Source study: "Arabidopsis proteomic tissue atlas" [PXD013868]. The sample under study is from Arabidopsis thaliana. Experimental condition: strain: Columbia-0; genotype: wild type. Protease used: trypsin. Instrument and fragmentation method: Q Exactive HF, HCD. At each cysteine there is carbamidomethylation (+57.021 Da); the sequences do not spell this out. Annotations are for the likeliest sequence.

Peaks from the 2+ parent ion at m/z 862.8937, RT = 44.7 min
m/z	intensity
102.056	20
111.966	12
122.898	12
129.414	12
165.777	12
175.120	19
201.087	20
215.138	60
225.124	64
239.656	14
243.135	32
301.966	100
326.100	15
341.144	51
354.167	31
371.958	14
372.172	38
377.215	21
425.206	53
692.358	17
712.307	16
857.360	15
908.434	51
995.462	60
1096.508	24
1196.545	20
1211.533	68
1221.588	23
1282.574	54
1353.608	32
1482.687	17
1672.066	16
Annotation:
mz,ion
175.120,y1 +R
377.215,y3 +TT
692.358,y6 +TVD
908.434,y8 +SE
995.462,y9 +S
1096.508,y10 +T
1211.533,y11 +D
1282.574,y12 +A
1353.608,y13 +A
243.135,b2 +EL
372.172,b3 +E
225.124,b2-H2O
354.167,b3-H2O
425.206,b4-H2O
712.307,b7-H2O
102.056,a1
215.138,a2
201.087,int EA
Candidate sequences:
1. ELEAADTSSETVDTTR	0.99
Modified residues: none | Formula: C68H113N19O33 | Precursor error: -1.1 ppm | Cleavages seen: 10 of 15 | Observed mass: 1723.773 Da | Order not fixed by the main ion series: E1-L2, S9-E10, T11-D13